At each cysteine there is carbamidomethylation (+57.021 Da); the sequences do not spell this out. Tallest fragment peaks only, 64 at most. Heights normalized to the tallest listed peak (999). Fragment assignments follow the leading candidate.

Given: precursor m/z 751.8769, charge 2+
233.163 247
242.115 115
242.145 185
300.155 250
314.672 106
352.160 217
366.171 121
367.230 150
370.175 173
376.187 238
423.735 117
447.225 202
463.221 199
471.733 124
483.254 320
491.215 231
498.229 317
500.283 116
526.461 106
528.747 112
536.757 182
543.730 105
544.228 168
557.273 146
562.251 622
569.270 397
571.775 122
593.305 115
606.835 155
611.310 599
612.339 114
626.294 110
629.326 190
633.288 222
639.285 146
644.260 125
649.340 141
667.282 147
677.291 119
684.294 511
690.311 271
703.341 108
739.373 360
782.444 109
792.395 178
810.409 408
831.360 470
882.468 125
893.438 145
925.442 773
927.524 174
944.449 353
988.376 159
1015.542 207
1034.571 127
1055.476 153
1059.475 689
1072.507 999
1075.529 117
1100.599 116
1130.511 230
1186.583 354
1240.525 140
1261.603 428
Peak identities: 1261.603 y12 | 483.254 b5 | 611.310 b6 +Q | 739.373 b7 +Q | 810.409 b8 +A | 925.442 b9 +D | 1072.507 b10 +F | 300.155 y3-H2O | 593.305 b6-H2O | 792.395 b8-H2O | 1055.476 b10-NH3 | 242.115 int(PGS) | 370.175 int(QPGS) | 376.187 int(DFL) | 447.225 int(ADFL) | 491.215 int(DFLD) | 498.229 int(PGSQQ) | 569.270 int(PGSQQA)
Call: IQPGSQQADFLDAL [0.99]
Formula: C66H103N17O23
Monoisotopic mass: 1501.7413 Da
Precursor error: -1.3 ppm
Share of listed intensity explained: 41%
Bond coverage: 7 of 13
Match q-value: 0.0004
From protein: X-ray repair cross-complementing protein 5 (XRCC5, P13010)
Observed mass: 1501.739 Da

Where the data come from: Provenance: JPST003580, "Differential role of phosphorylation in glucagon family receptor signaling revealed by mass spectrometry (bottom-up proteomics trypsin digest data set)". Origin (species): Homo sapiens. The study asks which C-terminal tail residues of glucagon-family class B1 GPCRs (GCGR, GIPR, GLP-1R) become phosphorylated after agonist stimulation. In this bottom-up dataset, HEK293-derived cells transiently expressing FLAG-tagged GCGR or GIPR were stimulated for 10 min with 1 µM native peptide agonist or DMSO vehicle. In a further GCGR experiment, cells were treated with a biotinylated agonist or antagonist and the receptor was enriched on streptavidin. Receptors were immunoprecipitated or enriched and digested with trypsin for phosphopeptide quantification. Sample conditions: strain: FreeStyle 293-F; material: cells; treatment: glucagon (1-29); dose: 1 µM; time: 10 min. Digestion of the proteins employed trypsin.